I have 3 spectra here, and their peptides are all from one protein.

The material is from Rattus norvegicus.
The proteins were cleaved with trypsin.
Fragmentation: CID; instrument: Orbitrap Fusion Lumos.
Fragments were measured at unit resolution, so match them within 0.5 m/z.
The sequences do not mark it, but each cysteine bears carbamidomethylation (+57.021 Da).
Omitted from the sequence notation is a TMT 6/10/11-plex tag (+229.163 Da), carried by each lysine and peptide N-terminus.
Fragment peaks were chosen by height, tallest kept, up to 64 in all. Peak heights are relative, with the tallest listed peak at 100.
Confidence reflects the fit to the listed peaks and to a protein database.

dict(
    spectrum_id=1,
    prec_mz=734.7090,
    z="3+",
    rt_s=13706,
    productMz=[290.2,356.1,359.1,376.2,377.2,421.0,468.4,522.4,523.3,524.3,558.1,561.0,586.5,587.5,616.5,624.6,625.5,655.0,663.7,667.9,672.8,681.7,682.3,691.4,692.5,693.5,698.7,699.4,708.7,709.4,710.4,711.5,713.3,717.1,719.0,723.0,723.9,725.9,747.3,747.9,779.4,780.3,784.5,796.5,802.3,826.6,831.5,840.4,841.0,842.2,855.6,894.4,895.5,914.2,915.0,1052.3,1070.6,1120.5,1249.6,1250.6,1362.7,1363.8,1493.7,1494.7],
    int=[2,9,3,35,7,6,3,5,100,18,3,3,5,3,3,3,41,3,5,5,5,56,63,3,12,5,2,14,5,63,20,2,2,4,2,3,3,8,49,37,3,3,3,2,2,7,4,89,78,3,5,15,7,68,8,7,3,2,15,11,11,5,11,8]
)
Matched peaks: 376.2 (y_1+ +K), 523.3 (y_2+ +F), 709.4 (y_3+ +W), 655.0 (y_8++), 841.0 (y_12++), 522.4 (b_2+ +EY), 779.4 (b_5+ +GIS), 894.4 (b_6+ +D), 1120.5 (b_8+ +PE), 561.0 (b_8++), 1249.6 (b_9+ +E), 625.5 (b_9++), 1362.7 (b_10+ +I), 681.7 (b_10++), 1493.7 (b_11+ +M), 747.3 (b_11++), 914.2 (b_13++ +WF), 691.4 (y_3-H2O+), 616.5 (b_9-H2O++), 672.8 (b_10-H2O++), 831.5 (b_12-H2O++), 692.5 (b_4+ or y_3-NH3+), 840.4 (y_4+ or b_12++), 377.2 (y_1+ isotope), 524.3 (y_2+ isotope), 710.4 (y_3+ isotope), 895.5 (b_6+ isotope), 1250.6 (b_9+ isotope), 1363.8 (b_10+ isotope), 1494.7 (b_11+ isotope)
Sequence: EYGISDPEEIMWFK, probability 99%

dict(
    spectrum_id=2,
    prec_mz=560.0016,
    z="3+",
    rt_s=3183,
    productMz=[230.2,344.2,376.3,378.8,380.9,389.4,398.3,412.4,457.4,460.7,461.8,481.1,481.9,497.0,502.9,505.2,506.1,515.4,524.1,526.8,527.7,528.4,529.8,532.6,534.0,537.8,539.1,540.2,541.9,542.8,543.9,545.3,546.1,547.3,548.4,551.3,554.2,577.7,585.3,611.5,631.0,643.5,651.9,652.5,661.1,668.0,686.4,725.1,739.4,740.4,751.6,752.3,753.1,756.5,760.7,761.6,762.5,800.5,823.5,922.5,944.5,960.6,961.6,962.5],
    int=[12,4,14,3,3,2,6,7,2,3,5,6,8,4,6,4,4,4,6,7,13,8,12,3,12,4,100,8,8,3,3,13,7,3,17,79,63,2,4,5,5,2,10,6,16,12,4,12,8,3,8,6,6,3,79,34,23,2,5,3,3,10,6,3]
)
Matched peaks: 376.3 (y_1+ +K), 756.5 (y_4+ +SHR), 611.5 (y_8++), 668.0 (y_9++ +L), 344.2 (b_1+ +N), 457.4 (b_2+ +L), 585.3 (b_3+ +Q), 686.4 (b_4+ +T), 823.5 (b_5+ +H), 412.4 (b_5++), 922.5 (b_6+ +V), 461.8 (b_6++), 505.2 (b_7++ +S), 651.9 (b_9++ +HR), 739.4 (y_4-NH3+), 554.2 (prec-H2O+++), 740.4 (y_4-NH3+ isotope)
Sequence: NLQTHVSHRK, probability 99%

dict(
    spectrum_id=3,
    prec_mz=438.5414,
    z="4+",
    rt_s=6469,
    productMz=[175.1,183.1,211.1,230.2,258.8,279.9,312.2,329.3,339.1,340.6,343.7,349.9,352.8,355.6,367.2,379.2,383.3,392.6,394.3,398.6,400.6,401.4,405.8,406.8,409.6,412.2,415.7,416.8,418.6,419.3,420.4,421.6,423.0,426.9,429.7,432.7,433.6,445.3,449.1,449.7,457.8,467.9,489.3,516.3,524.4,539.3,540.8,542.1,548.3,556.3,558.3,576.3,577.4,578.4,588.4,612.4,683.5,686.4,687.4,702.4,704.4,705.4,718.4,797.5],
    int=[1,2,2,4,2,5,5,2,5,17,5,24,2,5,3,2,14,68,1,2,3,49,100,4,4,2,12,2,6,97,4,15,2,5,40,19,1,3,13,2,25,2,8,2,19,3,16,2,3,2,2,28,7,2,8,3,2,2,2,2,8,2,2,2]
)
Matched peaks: 489.3 (y_2+ +KL), 576.3 (y_3+ +S), 704.4 (y_4+ +Q), 352.8 (y_4++), 457.8 (y_6++ +PL), 367.2 (b_1+ +H), 419.3 (b_3++ +LK), 524.4 (b_5++ +PL), 349.9 (b_5+++), 588.4 (b_6++ +Q), 392.6 (b_6+++), 421.6 (b_7+++ +S), 540.8 (b_8+++ +K), 339.1 (a_1+), 449.1 (y_6-H2O++ or y_6-NH3++), 577.4 (y_3+ isotope), 705.4 (y_4+ isotope)
Sequence: HLKPLQSKL, probability 99%

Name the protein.
Peroxisomal acyl-coenzyme A oxidase 1 (Acox1, P07872).

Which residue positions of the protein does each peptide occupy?
EYGISDPEEIMWFK (76-89), NLQTHVSHRK (501-510), HLKPLQSKL (653-661).

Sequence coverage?
Covered residues: 33/661 (5%).